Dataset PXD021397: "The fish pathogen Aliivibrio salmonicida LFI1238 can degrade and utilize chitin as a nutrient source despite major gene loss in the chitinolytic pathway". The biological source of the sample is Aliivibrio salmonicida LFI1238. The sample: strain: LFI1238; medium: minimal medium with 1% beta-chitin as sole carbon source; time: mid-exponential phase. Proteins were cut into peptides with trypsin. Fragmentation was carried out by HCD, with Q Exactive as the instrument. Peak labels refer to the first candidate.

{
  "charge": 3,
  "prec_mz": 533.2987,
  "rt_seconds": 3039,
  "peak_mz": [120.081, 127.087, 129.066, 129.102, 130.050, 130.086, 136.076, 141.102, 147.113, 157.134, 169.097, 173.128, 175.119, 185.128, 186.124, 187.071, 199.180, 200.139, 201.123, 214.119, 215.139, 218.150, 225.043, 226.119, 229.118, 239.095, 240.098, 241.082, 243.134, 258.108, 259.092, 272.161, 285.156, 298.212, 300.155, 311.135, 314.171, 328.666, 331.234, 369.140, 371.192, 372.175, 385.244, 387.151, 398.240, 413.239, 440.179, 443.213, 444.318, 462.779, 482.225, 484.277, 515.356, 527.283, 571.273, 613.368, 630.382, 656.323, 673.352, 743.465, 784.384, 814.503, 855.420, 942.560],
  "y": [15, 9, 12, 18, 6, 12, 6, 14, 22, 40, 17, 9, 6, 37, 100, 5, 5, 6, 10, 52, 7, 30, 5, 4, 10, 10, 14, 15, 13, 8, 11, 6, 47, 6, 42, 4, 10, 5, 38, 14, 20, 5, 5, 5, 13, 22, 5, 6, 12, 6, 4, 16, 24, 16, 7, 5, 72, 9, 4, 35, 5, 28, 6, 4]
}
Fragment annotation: y1 (147.113); y2 (218.150); y3 (331.234); y4 (444.318); y5 (515.356); y6 (630.382); y7 (743.465); y8 (814.503); y9 (942.560); b2 (214.119); b3 (285.156); b4 (398.240); b5 (527.283); b6 (656.323); b7 (784.384); b8 (855.420); y1-H2O (129.102); y1-NH3 (130.086); y2-H2O (200.139); y2-NH3 (201.123); y9-H2O 2+ (462.779); a2 (186.124); internal-AL-CO (157.134); internal-AL (185.128); internal-DA (187.071); internal-LE-CO (215.139); internal-ID (229.118); internal-EQ-H2O (240.098); internal-EE-H2O (241.082); internal-LE (243.134); internal-EQ (258.108); internal-EE (259.092); internal-AIL (298.212); internal-AID (300.155); internal-ALE (314.171); internal-EEQ-H2O (369.140); internal-AIDA (371.192); internal-LEE (372.175); internal-EEQ (387.151); internal-VALE (413.239); internal-ALEE (443.213)
Top hit: NVALEEQAIDAILAK [99%]
PTMs: none
Elemental formula: C70H120N18O24
Error: +1.2 ppm
Intensity explained: 83%
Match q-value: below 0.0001
Precursor neutral mass: 1596.874 Da
Stretches of unproven order: N1-V2